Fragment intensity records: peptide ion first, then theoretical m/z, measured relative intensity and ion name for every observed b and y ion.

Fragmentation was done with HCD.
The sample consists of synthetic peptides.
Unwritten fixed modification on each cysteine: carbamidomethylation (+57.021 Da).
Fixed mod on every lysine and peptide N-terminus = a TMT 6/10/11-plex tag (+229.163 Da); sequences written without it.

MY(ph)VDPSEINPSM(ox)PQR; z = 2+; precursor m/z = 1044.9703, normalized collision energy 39
175.119 12 y1
361.211 28 b1
400.230 18 y3
604.240 21 b2
703.309 11 b3
731.350 4 y6
818.336 100 b4
845.393 1 y7
915.388 1 b5
958.477 1 y8
1002.421 1 b6
1131.463 4 b7
1244.547 4 b8
1271.605 6 y11
1358.590 4 b9

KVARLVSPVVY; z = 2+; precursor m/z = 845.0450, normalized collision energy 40
182.081 31 y1
281.150 29 y2
477.271 15 y4
513.863 41 b5(2+)
563.397 41 b6(2+)
587.428 68 b1
606.913 63 b7(2+)
655.440 73 b8(2+)
686.497 27 b2
704.974 100 b9(2+)
754.508 22 b10(2+)
757.534 31 b3
1003.594 15 y9
1102.662 14 y10

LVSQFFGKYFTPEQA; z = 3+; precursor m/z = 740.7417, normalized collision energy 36
218.114 42 y2
343.254 34 b1
347.156 4 y3
442.323 32 b2
444.209 59 y4
529.355 15 b3
545.257 14 y5
657.413 56 b4
683.418 83 b8(2+)
764.950 92 b9(2+)
804.482 37 b5
838.484 100 b10(2+)
889.008 75 b11(2+)
951.550 9 b6
1002.056 18 b13(2+)
1008.572 2 b7
1269.668 2 y9

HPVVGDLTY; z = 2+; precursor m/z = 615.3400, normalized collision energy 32
182.081 11 y1
283.129 20 y2
331.713 12 b4(2+)
360.224 5 b5(2+)
367.229 33 b1
417.737 100 b6(2+)
464.282 3 b2
474.279 8 b7(2+)
524.803 6 b8(2+)
563.350 24 b3
662.419 12 b4
719.440 4 b5
834.467 45 b6
947.551 12 b7
1048.599 2 b8

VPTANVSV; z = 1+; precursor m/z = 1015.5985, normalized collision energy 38
205.118 2 y2
329.239 100 b1
426.291 5 b2
527.339 13 b3
598.376 11 b4
687.367 4 y7
712.419 24 b5
811.488 4 b6
898.520 2 b7

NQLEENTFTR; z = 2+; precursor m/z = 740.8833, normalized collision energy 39
175.119 100 y1
276.167 18 y2
344.213 72 b1
423.235 14 y3
472.272 78 b2
524.283 12 y4
585.356 42 b3
638.326 30 y5
714.398 46 b4
767.368 24 y6
843.441 28 b5
896.411 14 y7
957.484 22 b6
1009.495 12 y8
1058.532 12 b7
1137.553 6 y9
1205.600 2 b8
1306.648 8 b9